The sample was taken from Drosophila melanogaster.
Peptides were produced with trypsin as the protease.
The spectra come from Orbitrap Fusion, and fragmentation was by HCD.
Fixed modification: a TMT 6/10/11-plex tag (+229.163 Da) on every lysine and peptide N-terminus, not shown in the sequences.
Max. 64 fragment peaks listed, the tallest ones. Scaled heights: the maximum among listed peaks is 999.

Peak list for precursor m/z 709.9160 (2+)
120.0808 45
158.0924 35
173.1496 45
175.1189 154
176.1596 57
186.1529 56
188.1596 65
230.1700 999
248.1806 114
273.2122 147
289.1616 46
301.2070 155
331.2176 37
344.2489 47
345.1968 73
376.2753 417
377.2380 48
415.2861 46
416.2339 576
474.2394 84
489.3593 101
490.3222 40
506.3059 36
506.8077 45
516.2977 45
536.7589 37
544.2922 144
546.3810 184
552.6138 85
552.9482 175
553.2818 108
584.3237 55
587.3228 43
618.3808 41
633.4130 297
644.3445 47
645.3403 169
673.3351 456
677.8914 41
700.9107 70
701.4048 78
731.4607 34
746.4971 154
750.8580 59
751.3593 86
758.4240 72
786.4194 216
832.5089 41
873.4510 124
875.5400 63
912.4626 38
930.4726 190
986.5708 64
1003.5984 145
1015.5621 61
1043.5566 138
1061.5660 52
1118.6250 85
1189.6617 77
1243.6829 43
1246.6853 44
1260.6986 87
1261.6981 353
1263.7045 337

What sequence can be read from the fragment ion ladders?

Precursor (2+) at m/z 709.9160: neutral mass 1417.817 Da.

Take water plus a proton (19.018) as the start and read the y series from the C-terminus:
y1 376.2753: +357.2575 = K(+229.16)
y2 489.3593: +113.0840 = L/I
y3 546.3810: +57.0217 = G
y4 633.4130: +87.0320 = S
y5 746.4971: +113.0841 = L/I
y6 875.5400: +129.0429 = E
y7 1003.5984: +128.0584 = Q
y8 1118.6250: +115.0266 = D
Intact peptide (MH+) less the final y ion: 300.20 = A with the terminal +229.16

Series: b; read from: N-terminus; start: a proton (1.007):
b1 301.2070: +300.1997 = A with the terminal +229.16
b2 416.2339: +115.0269 = D
b3 544.2922: +128.0583 = Q
b4 673.3351: +129.0429 = E
b5 786.4194: +113.0843 = L/I
b6 873.4510: +87.0316 = S
b7 930.4726: +57.0216 = G
b8 1043.5566: +113.0840 = L/I
Step from the final b ion to the whole peptide (MH+ - H2O): 357.26 = K(+229.16)

The matched peptide reads ADQEISGLK and has a calculated mass of 1417.818 Da. The masses do not tell L from I, so that choice is not read from the ladders.

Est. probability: 99%
Labelled peaks: 230.1700: intact tag, 273.2122: a1, 301.2070: b1, 376.2753: y1, 416.2339: b2, 489.3593: y2, 516.2977: a3, 544.2922: b3, 546.3810: y3, 633.4130: y4, 645.3403: a4, 673.3351: b4, 700.9107: precursor-H2O++, 701.4048: precursor-NH3++, 746.4971: y5, 758.4240: a5, 786.4194: b5, 873.4510: b6, 875.5400: y6, 912.4626: b7-H2O, 930.4726: b7, 986.5708: y7-NH3, 1003.5984: y7, 1015.5621: a8, 1043.5566: b8, 1118.6250: y8